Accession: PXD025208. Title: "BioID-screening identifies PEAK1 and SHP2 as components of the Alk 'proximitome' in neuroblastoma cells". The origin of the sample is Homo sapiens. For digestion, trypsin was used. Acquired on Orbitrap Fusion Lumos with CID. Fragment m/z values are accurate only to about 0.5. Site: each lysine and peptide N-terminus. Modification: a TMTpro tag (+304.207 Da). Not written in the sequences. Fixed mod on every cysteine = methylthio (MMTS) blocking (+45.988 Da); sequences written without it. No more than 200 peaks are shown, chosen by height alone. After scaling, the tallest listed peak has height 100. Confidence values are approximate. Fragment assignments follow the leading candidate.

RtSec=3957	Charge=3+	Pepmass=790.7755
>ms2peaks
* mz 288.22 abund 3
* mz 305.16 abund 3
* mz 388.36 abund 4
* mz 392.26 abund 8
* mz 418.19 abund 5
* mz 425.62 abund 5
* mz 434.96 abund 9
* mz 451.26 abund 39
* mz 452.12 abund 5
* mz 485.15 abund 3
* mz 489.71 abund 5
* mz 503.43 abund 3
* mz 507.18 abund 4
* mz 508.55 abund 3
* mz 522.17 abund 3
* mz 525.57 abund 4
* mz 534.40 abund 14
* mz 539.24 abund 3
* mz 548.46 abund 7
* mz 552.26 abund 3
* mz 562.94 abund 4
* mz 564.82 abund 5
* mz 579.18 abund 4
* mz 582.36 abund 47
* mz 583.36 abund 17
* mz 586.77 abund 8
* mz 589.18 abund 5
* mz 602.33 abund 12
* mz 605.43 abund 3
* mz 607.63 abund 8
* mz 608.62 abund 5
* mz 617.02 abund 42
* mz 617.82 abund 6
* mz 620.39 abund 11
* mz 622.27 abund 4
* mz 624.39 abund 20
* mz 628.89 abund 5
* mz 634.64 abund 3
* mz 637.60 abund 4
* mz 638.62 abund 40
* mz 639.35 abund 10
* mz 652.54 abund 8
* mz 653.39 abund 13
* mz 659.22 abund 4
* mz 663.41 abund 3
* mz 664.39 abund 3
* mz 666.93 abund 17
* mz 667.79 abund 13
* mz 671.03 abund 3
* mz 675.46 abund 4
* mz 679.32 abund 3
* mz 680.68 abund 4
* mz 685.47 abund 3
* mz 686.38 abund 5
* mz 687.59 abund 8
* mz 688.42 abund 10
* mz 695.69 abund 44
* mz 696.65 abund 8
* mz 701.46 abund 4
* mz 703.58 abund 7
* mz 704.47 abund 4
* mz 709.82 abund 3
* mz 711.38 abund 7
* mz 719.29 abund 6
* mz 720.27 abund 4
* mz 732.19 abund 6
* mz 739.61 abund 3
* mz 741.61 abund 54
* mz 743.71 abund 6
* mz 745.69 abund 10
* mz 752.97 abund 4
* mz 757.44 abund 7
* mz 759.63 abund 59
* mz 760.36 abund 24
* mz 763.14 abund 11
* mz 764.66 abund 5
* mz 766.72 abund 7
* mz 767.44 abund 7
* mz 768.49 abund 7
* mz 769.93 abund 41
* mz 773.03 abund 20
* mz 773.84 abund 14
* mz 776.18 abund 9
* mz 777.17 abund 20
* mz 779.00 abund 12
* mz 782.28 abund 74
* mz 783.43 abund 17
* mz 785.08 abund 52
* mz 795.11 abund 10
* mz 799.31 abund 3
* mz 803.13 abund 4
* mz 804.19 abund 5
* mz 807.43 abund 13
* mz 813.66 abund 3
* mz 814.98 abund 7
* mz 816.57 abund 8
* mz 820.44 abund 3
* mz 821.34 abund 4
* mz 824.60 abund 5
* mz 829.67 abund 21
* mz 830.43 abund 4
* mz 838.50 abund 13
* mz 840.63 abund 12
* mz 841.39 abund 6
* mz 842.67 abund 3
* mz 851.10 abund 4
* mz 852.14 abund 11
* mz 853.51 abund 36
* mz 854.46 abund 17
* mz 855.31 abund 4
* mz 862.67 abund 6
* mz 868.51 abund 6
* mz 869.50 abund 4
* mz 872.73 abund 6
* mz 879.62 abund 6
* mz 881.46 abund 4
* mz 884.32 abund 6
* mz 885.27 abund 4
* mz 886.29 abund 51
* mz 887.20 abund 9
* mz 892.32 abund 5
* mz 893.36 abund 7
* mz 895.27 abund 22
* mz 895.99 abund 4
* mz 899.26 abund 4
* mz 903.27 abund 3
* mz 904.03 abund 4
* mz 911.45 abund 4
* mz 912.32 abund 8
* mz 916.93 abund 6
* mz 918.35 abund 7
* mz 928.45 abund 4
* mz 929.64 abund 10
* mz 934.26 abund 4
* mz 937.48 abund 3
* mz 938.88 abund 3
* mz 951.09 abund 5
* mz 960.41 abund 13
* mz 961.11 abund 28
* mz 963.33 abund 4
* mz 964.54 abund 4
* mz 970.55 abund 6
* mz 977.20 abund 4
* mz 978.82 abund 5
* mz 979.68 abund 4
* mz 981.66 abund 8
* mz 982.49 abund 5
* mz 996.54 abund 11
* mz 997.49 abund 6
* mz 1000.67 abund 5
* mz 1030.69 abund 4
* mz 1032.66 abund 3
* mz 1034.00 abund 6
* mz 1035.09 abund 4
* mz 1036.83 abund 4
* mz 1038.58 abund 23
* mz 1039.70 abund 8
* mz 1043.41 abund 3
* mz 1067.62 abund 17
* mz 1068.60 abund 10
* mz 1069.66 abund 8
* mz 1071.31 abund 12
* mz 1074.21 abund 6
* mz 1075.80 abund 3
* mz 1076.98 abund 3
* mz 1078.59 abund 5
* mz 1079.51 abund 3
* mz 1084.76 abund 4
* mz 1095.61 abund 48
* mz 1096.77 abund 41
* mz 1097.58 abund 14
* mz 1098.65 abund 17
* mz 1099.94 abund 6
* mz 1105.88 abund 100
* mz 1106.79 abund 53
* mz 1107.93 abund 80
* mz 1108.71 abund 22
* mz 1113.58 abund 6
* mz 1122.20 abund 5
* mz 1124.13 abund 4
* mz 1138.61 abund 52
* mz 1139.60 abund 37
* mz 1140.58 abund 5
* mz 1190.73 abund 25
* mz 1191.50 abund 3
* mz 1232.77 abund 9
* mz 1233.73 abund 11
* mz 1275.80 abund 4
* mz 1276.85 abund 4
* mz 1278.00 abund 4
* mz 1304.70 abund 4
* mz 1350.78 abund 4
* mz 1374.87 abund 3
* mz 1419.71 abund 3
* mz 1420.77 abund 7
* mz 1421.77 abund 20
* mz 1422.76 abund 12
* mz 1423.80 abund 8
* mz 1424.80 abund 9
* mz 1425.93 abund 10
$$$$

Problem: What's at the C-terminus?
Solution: Lysine, K.

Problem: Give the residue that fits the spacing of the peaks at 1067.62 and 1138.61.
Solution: The gap amounts to 70.99; the matching residue is alanine (A) at residue mass 71.04.

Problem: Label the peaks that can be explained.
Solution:
| m/z | ion |
|---|---|
| 451.26 | y1 |
| 452.12 | y1 M+1 |
| 582.36 | y2 |
| 583.36 | y2 M+1 |
| 602.33 | b3-H2O |
| 617.02 | y9(2+) |
| 620.39 | b3 |
| 638.62 | b9(2+) |
| 666.93 | b10(2+) |
| 695.69 | b11(2+) |
| 759.63 | b12(2+) |
| 767.44 | b4 |
| 782.28 | y4 |
| 783.43 | y4 M+1 |
| 785.08 | precursor-H2O(3+) |
| 795.11 | b13(2+) |
| 829.67 | b14-H2O(2+) |
| 838.50 | b14(2+) |
| 853.51 | y5 |
| 854.46 | y5 M+1 |
| 868.51 | b5 |
| 869.50 | b5 M+1 |
| 895.27 | b15(2+) |
| 960.41 | b16(2+) |
| 981.66 | y6 |
| 982.49 | y6 M+1 |
| 996.54 | b6 |
| 997.49 | b6 M+1 |
| 1038.58 | y7 |
| 1039.70 | y7 M+1 |
| 1067.62 | b7 |
| 1068.60 | b7 M+1 |
| 1095.61 | y8 |
| 1096.77 | y8 M+1 |
| 1138.61 | b8 |
| 1139.60 | b8 M+1 |
| 1232.77 | y9 |

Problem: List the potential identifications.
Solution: TTLFTQAAHGGQASLMK (0.99)

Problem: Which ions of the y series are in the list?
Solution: y1, y2, y4, y5, y6, y7, y8 and y9.

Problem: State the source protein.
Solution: YEATS domain-containing protein 2 (YEATS2, Q9ULM3), residues 907 to 923.